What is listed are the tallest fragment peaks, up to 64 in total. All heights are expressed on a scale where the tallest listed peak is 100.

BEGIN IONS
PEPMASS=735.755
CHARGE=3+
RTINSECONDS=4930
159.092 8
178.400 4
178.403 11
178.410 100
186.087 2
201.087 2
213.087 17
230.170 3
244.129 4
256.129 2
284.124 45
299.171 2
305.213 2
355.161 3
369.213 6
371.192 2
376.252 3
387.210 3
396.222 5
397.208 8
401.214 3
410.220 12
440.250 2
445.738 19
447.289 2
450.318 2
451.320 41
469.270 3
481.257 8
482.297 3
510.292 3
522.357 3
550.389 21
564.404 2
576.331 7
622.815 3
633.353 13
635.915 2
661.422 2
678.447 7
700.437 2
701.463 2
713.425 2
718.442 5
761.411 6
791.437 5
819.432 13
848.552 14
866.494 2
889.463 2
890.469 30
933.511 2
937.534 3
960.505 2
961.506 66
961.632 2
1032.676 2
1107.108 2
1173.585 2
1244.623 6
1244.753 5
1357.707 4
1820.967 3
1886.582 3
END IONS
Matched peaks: {"159.092": "imm W", "186.087": "internal GQ", "201.087": "internal AE", "213.087": "internal PD", "284.124": "internal APD", "299.171": "internal LGQ", "305.213": "whole tag", "355.161": "internal AAPD", "376.252": "b1", "397.208": "internal PDAL", "447.289": "b2", "451.320": "y1", "510.292": "internal PDALL", "550.389": "y2", "576.331": "b3", "633.353": "b4", "661.422": "y3-NH3", "678.447": "y3", "718.442": "y4-NH3", "791.437": "a5", "819.432": "b5", "848.552": "y5", "890.469": "b6", "933.511": "a7", "961.506": "b7", "961.632": "y6", "1032.676": "y7", "1173.585": "b9", "1244.623": "b10", "1244.753": "y9", "1357.707": "b11"}
Suggested sequence: (tmtpro)-AAEGWAAPDALLGQVK(tmtpro) (99%)
Monoisotopic mass: 2204.2450 Da
Matched intensity: 60%
Bonds covered: 13 of 15
Protein match: Neurogenic locus notch homolog protein 1 (NOTCH1, P46531)
Protein positions: 1634-1649
Observed mass: 2204.243 Da

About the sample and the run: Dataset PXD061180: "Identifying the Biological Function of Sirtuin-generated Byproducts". This sample is of Homo sapiens origin. Experimental condition: strain: HCT116; material: cell lysate; extract: soluble fraction after 48-58 °C heat gradient; multiplexed treatments: water control, O-acetyl-ADP-ribose, ADP-ribose, nicotinamide, NAD, AMP (1 mM each). The protease here was trypsin. Tandem mass spectra were obtained on Orbitrap Fusion Lumos by means of HCD fragmentation.